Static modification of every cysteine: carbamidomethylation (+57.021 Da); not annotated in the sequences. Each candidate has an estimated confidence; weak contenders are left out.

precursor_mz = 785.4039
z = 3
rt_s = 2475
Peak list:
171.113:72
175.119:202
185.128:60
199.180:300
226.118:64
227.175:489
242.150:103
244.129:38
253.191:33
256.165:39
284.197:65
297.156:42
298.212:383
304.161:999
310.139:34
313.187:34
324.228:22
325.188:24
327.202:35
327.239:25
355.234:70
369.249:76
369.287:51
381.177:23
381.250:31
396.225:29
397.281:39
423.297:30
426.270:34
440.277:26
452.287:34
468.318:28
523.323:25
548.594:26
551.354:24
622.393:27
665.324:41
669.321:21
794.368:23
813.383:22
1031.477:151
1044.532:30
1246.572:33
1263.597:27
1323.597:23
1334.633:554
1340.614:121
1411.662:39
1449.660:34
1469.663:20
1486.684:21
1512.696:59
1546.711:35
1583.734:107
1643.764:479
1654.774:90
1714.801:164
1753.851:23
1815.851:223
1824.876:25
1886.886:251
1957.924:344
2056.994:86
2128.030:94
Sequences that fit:
1. LLAVAATAPPDAPSREEVFDER, probability 0.99
Modified residues: none | Molecular formula: C103H164N28O35 | Theoretical neutral mass: 2353.1914 Da | Precursor mass error: -0.6 ppm | Matched intensity: 81% | Backbone bonds with an ion: 15 of 21 | Stretches of unproven order: P13-E16, V18-D20
Ion assignments: 171.113 is int AV, 175.119 is y(1), 185.128 is int LA, 199.180 is a(2), 226.118 is int AAT-H2O, 227.175 is b(2), 242.150 is int AVA, 244.129 is int AAT, 284.197 is int LAV, 298.212 is b(3), 304.161 is y(2), 310.139 is int PPD, 313.187 is int AVAA, 355.234 is int LAVA, 369.287 is a(4), 381.177 is int APPD, 397.281 is b(4), 468.318 is b(5), 622.393 is b(7)-H2O, 665.324 is y(5), 794.368 is y(6), 813.383 is y(14)-H2O^2+, 1246.572 is y(10)-NH3, 1263.597 is y(10), 1334.633 is y(11), 1449.660 is y(12), 1546.711 is y(13), 1643.764 is y(14), 1714.801 is y(15), 1815.851 is y(16), 1886.886 is y(17), 1957.924 is y(18), 2056.994 is y(19), 2128.030 is y(20)

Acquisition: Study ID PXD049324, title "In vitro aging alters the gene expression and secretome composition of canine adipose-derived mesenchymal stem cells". Sample: Canis lupus familiaris. The sample: strain: adipose-derived mesenchymal stem cells; material: secretome (conditioned culture medium); health: healthy donor; medium: serum-free DMEM low glucose, 48 h; extract: TCA/deoxycholate protein precipitation, trypsin digest. Digestion protease: trypsin. Acquisition instrument: Q Exactive Plus.